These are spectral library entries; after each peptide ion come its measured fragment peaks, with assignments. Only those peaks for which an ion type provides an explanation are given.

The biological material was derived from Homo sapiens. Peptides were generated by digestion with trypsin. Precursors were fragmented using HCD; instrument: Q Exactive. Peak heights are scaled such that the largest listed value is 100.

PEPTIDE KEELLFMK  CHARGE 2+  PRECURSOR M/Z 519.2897
MZ = 101.108 | abundance = 8 | annotation = a(1)
MZ = 104.053 | abundance = 22 | annotation = imm. M
MZ = 120.081 | abundance = 33 | annotation = imm. F
MZ = 129.102 | abundance = 100 | annotation = y(1)-H2O
MZ = 130.086 | abundance = 37 | annotation = y(1)-NH3
MZ = 147.113 | abundance = 48 | annotation = y(1)
MZ = 240.134 | abundance = 10 | annotation = b(2)-H2O
MZ = 241.119 | abundance = 5 | annotation = b(2)-NH3
MZ = 243.134 | abundance = 6 | annotation = internal EL
MZ = 258.145 | abundance = 5 | annotation = b(2)
MZ = 259.092 | abundance = 7 | annotation = internal EE
MZ = 278.153 | abundance = 25 | annotation = y(2)
MZ = 356.218 | abundance = 6 | annotation = internal ELL
MZ = 372.176 | abundance = 10 | annotation = internal EEL
MZ = 425.221 | abundance = 17 | annotation = y(3)
MZ = 483.243 | abundance = 4 | annotation = b(4)-NH3
MZ = 510.776 | abundance = 15 | annotation = prec-NH3 2+
MZ = 538.305 | abundance = 7 | annotation = y(4)
MZ = 596.329 | abundance = 6 | annotation = b(5)-NH3
MZ = 613.356 | abundance = 9 | annotation = b(5)
MZ = 651.391 | abundance = 7 | annotation = y(5)
MZ = 732.429 | abundance = 5 | annotation = a(6)
MZ = 760.424 | abundance = 9 | annotation = b(6)
MZ = 780.433 | abundance = 16 | annotation = y(6)
MZ = 891.461 | abundance = 6 | annotation = b(7)
MZ = 909.475 | abundance = 24 | annotation = y(7)
Reliability: near certain